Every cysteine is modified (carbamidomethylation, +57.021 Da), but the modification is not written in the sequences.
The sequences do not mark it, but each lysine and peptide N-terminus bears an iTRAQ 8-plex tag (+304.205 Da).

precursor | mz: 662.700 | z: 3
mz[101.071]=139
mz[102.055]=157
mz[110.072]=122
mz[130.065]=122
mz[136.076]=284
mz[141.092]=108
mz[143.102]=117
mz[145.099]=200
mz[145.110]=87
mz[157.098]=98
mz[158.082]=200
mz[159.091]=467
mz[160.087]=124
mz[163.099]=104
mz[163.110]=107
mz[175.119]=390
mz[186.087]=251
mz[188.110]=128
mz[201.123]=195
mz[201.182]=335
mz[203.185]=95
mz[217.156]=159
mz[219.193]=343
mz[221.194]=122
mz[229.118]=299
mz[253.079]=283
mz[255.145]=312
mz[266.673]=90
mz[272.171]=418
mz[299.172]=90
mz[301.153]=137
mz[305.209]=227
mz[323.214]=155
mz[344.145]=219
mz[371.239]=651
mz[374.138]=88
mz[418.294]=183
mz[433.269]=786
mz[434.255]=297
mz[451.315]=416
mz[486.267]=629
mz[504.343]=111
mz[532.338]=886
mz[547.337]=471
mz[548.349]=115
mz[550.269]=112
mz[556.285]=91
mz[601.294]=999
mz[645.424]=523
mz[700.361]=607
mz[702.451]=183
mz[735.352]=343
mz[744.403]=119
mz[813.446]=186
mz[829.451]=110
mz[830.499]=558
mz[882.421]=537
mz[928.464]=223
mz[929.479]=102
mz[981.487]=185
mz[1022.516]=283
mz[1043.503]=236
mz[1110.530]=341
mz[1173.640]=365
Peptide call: QVLGQLDDLVN[Deamidated]DVPR
Reliability: 0.99
Mods: deamidation on N11 | Chemical formula: C79[13C]7H144N23[15N]O29 | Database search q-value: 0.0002 | Neutral mass: 1985.078 Da
Ion assignments: 601.29 -> y5, 532.34 -> b2, 433.27 -> b1, 371.24 -> y3, 486.27 -> y4, 700.36 -> y6, 830.50 -> b5, 645.42 -> b3, 272.17 -> y2, 175.12 -> y1, 1173.64 -> b8, 255.15 -> y2-NH3, 229.12 -> internal LD, 186.09 -> internal GQ, 1043.50 -> y9, 928.46 -> y8, 344.15 -> internal LDD, 201.12 -> internal LD-CO, 813.45 -> y7, 702.45 -> b4, 101.07 -> Q immonium, 301.15 -> y5(2+), 504.34 -> a2, 299.17 -> internal LGQ

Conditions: The sample derives from Penaeus vannamei. Sample details: material: hepatopancreas; treatment: white spot syndrome virus infection; time: 12 h post infection. Protease for the digest: trypsin. Acquired on Q Exactive HF.